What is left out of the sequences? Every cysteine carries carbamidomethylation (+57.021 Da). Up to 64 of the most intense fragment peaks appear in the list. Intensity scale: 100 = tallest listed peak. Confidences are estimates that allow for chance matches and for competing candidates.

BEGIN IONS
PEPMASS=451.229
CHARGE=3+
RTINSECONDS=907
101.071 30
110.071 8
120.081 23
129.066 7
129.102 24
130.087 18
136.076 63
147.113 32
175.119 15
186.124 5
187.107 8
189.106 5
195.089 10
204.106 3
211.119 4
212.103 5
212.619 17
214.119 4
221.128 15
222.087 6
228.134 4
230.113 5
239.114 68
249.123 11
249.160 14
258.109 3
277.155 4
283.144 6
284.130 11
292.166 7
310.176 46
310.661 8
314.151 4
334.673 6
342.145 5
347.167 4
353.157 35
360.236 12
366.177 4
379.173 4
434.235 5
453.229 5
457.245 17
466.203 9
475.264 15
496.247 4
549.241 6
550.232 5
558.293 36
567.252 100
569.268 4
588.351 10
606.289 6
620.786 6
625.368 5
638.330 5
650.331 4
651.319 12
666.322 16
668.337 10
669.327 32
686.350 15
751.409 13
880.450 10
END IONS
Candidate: THNVDVQTFYK
Posterior probability: 0.90
PTMs: none; Monoisotopic mass: 1350.6568 Da; Matched intensity: 73%; Backbone bonds with an ion: 8 of 10; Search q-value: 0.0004; Source protein: Nuclear polyadenylated RNA-binding protein 3 (NAB3, P38996); Residues: 514-524; Protein's organism: Saccharomyces cerevisiae; Precursor neutral mass: 1350.665 Da
Peak labels: 567.25 b5; 239.11 b2; 136.08 immonium Y; 310.18 y2; 558.29 y4; 353.16 b3; 147.11 y1; 669.33 y5-17; 101.07 immonium Q; 129.10 y1-18; 120.08 immonium F; 130.09 y1-17; 457.25 y3; 666.32 b6; 221.13 int. TF-28; 686.35 y5; 249.12 int. TF; 284.13 b5^2; 668.34 y5-18; 466.20 int. HNVD; 110.07 immonium H; 292.17 y2-18; 334.67 y5-18^2; 549.24 b5-18; 212.10 int. QT-18; 230.11 int. QT; 638.33 a6; 186.12 int. NV-28; 214.12 int. NV; 211.12 a2; 228.13 int. VQ

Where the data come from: The sample was prepared from Saccharomyces cerevisiae. Experimental condition: strain: W303 background; material: cell extract immunoprecipitate; time: mid S-phase; extract: IgG immunoprecipitation, gel lane cut into 40 slices. Cleavage enzyme: trypsin. Instrument of acquisition: Orbitrap Exploris 480.